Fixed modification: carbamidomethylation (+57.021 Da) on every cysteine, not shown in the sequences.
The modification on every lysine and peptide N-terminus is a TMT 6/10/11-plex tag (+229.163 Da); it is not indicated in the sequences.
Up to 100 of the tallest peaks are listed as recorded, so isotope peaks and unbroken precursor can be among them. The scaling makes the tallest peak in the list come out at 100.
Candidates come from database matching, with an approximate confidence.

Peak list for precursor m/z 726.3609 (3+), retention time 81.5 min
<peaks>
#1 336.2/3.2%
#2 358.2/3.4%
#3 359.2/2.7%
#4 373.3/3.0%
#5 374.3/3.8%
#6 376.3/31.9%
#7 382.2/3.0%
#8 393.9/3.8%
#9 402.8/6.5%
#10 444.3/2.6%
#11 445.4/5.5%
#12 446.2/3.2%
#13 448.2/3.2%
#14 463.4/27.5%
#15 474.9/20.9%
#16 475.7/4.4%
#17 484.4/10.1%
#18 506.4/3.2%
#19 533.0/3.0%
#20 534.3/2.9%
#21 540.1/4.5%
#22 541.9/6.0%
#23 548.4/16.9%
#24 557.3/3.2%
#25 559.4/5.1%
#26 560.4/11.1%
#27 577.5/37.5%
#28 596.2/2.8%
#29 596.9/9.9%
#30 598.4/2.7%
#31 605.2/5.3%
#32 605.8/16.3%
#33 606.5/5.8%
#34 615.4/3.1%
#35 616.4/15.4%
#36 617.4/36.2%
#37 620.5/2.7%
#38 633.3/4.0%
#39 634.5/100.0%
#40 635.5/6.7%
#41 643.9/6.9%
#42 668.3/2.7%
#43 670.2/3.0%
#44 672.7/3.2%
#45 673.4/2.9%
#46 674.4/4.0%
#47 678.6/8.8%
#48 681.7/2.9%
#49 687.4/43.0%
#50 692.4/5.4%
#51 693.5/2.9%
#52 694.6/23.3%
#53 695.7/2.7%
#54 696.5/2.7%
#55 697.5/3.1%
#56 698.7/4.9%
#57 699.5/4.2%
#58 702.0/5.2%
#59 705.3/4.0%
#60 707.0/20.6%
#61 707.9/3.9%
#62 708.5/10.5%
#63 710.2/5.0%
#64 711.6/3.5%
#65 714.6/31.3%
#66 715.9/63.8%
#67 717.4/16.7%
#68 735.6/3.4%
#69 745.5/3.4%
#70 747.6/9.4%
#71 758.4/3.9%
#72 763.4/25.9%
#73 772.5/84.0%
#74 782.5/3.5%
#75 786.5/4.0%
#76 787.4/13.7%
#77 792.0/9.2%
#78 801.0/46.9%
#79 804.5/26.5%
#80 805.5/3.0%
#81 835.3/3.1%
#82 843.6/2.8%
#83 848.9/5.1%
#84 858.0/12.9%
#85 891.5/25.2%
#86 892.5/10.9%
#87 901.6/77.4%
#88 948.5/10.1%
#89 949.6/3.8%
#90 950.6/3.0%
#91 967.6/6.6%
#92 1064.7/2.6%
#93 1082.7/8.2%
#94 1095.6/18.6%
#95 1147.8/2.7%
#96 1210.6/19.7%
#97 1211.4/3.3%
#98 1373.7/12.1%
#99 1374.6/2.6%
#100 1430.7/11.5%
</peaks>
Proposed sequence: GASCSAQGFDYGLGNSK
Certainty: 99%
Modifications: only the fixed ones; Molecular formula: C87[13C]8H147N23[15N]2O31S; Calculated mass: 2176.0625 Da; Species: Homo sapiens; Neutral mass: 2176.061 Da; Order taken from the database: G1-S5
Identified fragments: 376.3 = y1, 463.4 = y2, 577.5 = y3, 634.5 = y4, 747.6 = y5, 804.5 = y6, 402.8 = y6^2, 967.6 = y7, 484.4 = y7^2, 1082.7 = y8, 541.9 = y8^2, 615.4 = y9^2, 643.9 = y10^2, 692.4 = b5, 763.4 = b6, 891.5 = b7, 948.5 = b8, 474.9 = b8^2, 1095.6 = b9, 548.4 = b9^2, 1210.6 = b10, 605.8 = b10^2, 1373.7 = b11, 687.4 = b11^2, 1430.7 = b12, 715.9 = b12^2, 772.5 = b13^2, 801.0 = b14^2, 901.6 = b16^2, 559.4 = y3-18, 560.4 = y3-17, 616.4 = y4-18, 617.4 = y4-17, 786.5 = y6-18, 1064.7 = y8-18, 674.4 = b5-18, 745.5 = b6-18, 596.9 = b10-18^2, 678.6 = b11-18^2, 707.0 = b12-18^2, 792.0 = b14-18^2, 858.0 = b15^2 or y14-18^2, 635.5 = y4 iso1, 693.5 = b5 iso1, 805.5 = y6 iso1, 892.5 = b7 iso1, 1211.4 = b10 iso1, 1374.6 = b11 iso1

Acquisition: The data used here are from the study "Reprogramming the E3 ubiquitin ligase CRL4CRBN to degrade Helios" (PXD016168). The sample derives from Homo sapiens. Sample details: run type: fraction series; strain: Jurkat; material: cells; health: T-cell acute lymphoblastic leukemia cell line; time: 4 hours; tmt channels: vehicle (DMSO) x3, ALV1 1 µM, ALV2 1 µM; fraction: 12. The proteins were cleaved with trypsin. The mass spectrometer used was Orbitrap Fusion Lumos, with CID as the fragmentation method. Fragments were measured at unit resolution, so match them within 0.5 m/z.